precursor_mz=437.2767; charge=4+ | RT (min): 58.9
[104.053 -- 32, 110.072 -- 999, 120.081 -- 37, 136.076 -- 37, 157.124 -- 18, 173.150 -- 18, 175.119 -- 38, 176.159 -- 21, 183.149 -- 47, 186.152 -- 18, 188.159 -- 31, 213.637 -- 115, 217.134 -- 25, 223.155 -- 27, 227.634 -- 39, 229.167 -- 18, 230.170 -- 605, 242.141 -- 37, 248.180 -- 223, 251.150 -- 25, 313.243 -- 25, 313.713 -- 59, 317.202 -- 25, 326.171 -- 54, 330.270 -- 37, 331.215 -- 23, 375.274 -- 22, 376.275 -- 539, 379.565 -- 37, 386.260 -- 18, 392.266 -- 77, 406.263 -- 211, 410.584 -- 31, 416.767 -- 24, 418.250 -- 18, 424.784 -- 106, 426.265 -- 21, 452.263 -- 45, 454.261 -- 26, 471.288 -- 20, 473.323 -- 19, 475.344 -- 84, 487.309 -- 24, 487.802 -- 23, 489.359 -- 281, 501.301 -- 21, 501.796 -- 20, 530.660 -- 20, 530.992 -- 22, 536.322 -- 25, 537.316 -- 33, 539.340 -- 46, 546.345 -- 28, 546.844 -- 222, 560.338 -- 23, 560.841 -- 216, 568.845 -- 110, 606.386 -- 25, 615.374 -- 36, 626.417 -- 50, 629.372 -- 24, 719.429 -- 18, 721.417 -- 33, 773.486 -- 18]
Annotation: y1 376.275; y2 489.359; y3 626.417; y3++ 313.713; y4 773.486; b1 331.215; b2 418.250; b5++ 487.309; b6++ 560.841; b7++ 629.372; internal HL-CO 223.155; internal HL 251.150; internal STK[+229.1629] 546.345; imm. H 110.072; imm. F 120.081; intact tag 230.170
First choice: [+229.1629]-TSTK[+229.1629]PFHLK[+229.1629] (confidence 99%)
PTMs: a TMT 6/10/11-plex tag on the N-terminus, a TMT 6/10/11-plex tag on K4 and a TMT 6/10/11-plex tag on K9; Molecular formula: C73[13C]12H139N16[15N]3O19; Bond coverage: 6 of 8; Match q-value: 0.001

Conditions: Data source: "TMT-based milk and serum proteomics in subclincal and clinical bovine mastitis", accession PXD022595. The sample derives from Bos taurus. BCA protein assay; 35 µg protein reduced (DTT), alkylated (IAA), acetone-precipitated, trypsin-digested; TMT sixplex labelling with pooled internal standard; DDA LC-MS/MS on Q Exactive. The sample: material: serum. The proteins were cleaved with trypsin. Acquisition instrument: Q Exactive.